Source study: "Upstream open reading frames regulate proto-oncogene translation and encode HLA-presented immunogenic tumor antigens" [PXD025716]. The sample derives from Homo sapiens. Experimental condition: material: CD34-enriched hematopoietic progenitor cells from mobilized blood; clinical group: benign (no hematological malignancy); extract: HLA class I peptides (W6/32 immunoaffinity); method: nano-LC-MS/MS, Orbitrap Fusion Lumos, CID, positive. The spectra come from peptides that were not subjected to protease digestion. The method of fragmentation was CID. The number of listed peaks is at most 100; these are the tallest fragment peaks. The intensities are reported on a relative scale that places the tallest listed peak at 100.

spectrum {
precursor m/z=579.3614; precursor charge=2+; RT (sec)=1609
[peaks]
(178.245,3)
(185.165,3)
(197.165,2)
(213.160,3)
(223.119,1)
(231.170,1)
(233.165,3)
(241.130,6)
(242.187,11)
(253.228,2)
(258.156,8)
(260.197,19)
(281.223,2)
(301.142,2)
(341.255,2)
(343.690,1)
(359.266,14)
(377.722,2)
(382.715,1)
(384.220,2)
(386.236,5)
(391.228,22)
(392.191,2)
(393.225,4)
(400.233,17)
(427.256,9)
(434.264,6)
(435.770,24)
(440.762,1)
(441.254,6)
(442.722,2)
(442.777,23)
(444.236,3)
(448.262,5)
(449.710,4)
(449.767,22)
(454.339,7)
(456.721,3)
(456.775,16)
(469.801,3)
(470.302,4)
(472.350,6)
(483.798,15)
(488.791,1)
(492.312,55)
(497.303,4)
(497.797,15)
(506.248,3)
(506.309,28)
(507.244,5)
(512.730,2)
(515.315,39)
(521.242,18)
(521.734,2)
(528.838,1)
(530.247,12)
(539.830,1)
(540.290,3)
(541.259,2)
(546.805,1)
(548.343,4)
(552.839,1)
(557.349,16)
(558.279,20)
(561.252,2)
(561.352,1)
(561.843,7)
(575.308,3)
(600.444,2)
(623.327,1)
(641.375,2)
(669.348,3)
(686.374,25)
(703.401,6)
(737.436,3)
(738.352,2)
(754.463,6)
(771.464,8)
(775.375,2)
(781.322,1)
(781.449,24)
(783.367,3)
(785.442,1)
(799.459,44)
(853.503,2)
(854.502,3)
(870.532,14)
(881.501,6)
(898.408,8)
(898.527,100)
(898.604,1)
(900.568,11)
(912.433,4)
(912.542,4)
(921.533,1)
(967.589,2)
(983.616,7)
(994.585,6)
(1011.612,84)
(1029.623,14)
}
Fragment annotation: 260.197 y2, 359.266 y3, 472.350 y4, 600.444 y5, 900.568 y7, 528.838 y8++, 258.156 b2, 444.236 b3, 558.279 b4, 686.374 b5, 343.690 b5++, 799.459 b6, 400.233 b6++, 898.527 b7, 449.767 b7++, 1011.612 b8, 506.309 b8++, 242.187 y2-H2O, 341.255 y3-H2O, 454.339 y4-H2O, 241.130 b2-NH3, 669.348 b5-NH3, 781.449 b6-H2O, 391.228 b6-H2O++, 881.501 b7-NH3, 440.762 b7-H2O++, 441.254 b7-NH3++, 994.585 b8-NH3, 497.303 b8-H2O++, 497.797 b8-NH3++, 771.464 a6, 870.532 a7, 983.616 a8, 185.165 internal-IV-CO, 213.160 internal-IV
First choice: TRWNKIVLK
Certainty: 0.99
Modifications: none
Calculated monoisotopic mass: 1156.7081 Da
Mass error: +0.2 ppm
Share of listed intensity explained: 58%
Bond coverage: 8 of 8
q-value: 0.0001
Protein: Ubiquitin-like protein 5 (UBL5, Q9BZL1)
Location: 37-45
Neutral mass: 1156.708 Da